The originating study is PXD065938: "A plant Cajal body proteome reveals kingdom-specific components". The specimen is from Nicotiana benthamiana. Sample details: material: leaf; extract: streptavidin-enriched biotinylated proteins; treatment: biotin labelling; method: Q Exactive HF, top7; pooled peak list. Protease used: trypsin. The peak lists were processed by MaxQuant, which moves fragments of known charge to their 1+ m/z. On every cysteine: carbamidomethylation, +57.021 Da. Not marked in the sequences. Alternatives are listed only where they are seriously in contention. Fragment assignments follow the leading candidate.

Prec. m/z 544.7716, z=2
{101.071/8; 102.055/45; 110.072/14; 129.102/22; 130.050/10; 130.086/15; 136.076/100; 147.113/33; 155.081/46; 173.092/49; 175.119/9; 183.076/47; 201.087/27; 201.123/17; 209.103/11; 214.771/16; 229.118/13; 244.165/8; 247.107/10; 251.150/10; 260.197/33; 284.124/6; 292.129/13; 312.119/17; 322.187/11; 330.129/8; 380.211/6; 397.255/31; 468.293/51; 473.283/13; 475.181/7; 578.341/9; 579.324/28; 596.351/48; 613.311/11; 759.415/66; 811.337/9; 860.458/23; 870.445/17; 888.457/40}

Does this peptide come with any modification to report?
No.

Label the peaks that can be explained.
101.07 immonium Q, 102.06 a1, 110.07 immonium H, 129.10 y1-H2O, 130.09 y1-NH3, 136.08 immonium Y, 147.11 y1, 173.09 a2, 183.08 b2-H2O, 201.09 b2, 209.10 AH internal, 251.15 HL internal, 260.20 y2, 292.13 YQ internal, 312.12 b3-H2O, 322.19 AHL internal, 330.13 b3, 380.21 y6 2+, 397.26 y3, 468.29 y4, 475.18 b4-H2O, 579.32 y5-NH3, 596.35 y5, 759.42 y6, 811.34 b7-H2O, 870.45 y7-H2O, 888.46 y7

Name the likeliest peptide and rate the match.
EAEYQAHLK - near certain, 99%